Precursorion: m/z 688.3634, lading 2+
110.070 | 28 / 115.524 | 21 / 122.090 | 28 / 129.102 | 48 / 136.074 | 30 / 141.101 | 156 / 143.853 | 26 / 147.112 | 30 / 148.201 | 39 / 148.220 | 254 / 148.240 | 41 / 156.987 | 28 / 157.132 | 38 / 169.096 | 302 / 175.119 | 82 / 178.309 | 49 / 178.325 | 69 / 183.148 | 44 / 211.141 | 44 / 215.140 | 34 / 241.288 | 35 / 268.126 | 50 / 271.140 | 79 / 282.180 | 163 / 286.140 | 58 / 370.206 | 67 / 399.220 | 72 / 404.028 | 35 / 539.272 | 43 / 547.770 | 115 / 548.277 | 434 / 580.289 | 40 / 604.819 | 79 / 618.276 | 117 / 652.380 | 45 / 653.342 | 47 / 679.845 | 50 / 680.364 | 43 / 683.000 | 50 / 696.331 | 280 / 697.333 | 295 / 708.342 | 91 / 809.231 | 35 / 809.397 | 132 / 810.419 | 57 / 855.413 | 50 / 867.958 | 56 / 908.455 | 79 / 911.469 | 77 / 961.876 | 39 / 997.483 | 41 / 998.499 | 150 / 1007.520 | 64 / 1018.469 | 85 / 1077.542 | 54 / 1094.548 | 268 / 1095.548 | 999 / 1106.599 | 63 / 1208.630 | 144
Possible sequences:
  APLPSTLPSSYSR (confidence 90%)
Mods: none; Precursor mass error: -1.5 ppm; Intensity explained: 29%; Bond coverage: 5 of 12; Neutral mass: 1374.712 Da; Stretches of unproven order: A1-P2, S5-L7, P8-S12
Explained peaks: 136.074 is immonium Y | 141.101 is a2 | 169.096 is b2 | 175.119 is y1 | 268.126 is int(PST-H2O) | 282.180 is b3 | 286.140 is int(PST) | 399.220 is int(LPST) | 539.272 is y10-NH3^2+ | 547.770 is y10^2+ | 679.845 is p-NH3^2+ | 696.331 is y6 | 997.483 is y9 | 1077.542 is y10-NH3 | 1094.548 is y10

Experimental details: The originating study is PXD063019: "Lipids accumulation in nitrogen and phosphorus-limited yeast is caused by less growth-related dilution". Organisms in this study: Yarrowia lipolytica and Rhodotorula toruloides. Recorded for this sample: strain: IFO0880; material: cells; method: label-free data-dependent acquisition, Orbitrap Fusion Lumos. Proteolytic enzyme: trypsin. Tandem mass spectra were obtained by HCD.